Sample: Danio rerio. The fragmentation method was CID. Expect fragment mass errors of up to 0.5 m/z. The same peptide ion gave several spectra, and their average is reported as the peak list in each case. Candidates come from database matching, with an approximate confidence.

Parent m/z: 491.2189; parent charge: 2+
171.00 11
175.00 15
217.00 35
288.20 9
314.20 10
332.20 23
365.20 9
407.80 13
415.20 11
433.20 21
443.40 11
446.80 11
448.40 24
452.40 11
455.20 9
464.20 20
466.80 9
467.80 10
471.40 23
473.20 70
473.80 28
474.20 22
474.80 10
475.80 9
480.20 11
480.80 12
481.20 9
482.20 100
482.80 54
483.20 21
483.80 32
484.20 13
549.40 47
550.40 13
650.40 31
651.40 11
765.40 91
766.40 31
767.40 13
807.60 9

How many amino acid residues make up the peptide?
8 residues long.

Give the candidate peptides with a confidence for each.
TDDTTC[Carbamidomethyl]LR, secure, 99%

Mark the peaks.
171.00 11 unassigned
175.00 15 y1
217.00 35 b2
288.20 9 y2
314.20 10 b3-H2O
332.20 23 b3
365.20 9 unassigned
407.80 13 unassigned
415.20 11 b4-H2O
433.20 21 b4
443.40 11 unassigned
446.80 11 unassigned
448.40 24 y3
452.40 11 unassigned
455.20 9 unassigned
464.20 20 unassigned
466.80 9 unassigned
467.80 10 unassigned
471.40 23 unassigned
473.20 70 unassigned
473.80 28 unassigned
474.20 22 unassigned
474.80 10 unassigned
475.80 9 unassigned
480.20 11 unassigned
480.80 12 unassigned
481.20 9 unassigned
482.20 100 precursor-H2O++
482.80 54 unassigned
483.20 21 unassigned
483.80 32 unassigned
484.20 13 unassigned
549.40 47 y4
550.40 13 y4 13C
650.40 31 y5
651.40 11 y5 13C
765.40 91 y6
766.40 31 y6 13C
767.40 13 unassigned
807.60 9 unassigned

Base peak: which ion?
m/z 482.20, ion precursor-H2O++, the whole peptide after loss of water.